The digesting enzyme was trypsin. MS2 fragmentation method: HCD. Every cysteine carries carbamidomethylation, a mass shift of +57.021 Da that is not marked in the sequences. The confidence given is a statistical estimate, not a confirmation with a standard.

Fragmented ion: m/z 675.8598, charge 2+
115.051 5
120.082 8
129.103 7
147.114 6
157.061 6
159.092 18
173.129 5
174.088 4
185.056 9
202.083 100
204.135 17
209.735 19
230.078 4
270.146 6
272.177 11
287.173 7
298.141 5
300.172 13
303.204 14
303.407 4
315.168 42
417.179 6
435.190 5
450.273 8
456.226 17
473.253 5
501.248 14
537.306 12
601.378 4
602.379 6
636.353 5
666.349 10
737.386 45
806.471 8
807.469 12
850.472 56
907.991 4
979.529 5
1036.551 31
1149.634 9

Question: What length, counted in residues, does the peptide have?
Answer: Number of residues: 12.

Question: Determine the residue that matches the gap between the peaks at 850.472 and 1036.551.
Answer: Gap: 186.079 | Match: tryptophan (W) | Residue mass: 186.079

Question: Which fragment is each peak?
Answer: 120.082 is Imm-F; 129.103 is y1-18; 147.114 is y1; 159.092 is Imm-W; 174.088 is a2; 185.056 is b2-17; 202.083 is b2; 204.135 is y2; 272.177 is internal-LW-28; 287.173 is a3; 298.141 is b3-17; 300.172 is internal-LW; 303.204 is y3; 315.168 is b3; 435.190 is internal-AESF; 450.273 is y4; 473.253 is a4; 501.248 is b4; 537.306 is y5; 666.349 is y6; 737.386 is y7; 850.472 is y8; 1036.551 is y9; 1149.634 is y10

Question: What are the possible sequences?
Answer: SNLWIAESFVGK (confident, 99%)

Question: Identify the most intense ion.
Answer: m/z 202.083 is due to b2, that is, the first 2 residues (SN), charge 1+.

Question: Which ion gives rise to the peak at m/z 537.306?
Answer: The ion observed at m/z 537.306 is y5. It represents the last 5 residues (SFVGK), charge 1+.

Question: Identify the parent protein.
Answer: Large ribosomal subunit protein uL22m (mRpL22, Q9VXB5), residues 157 to 168.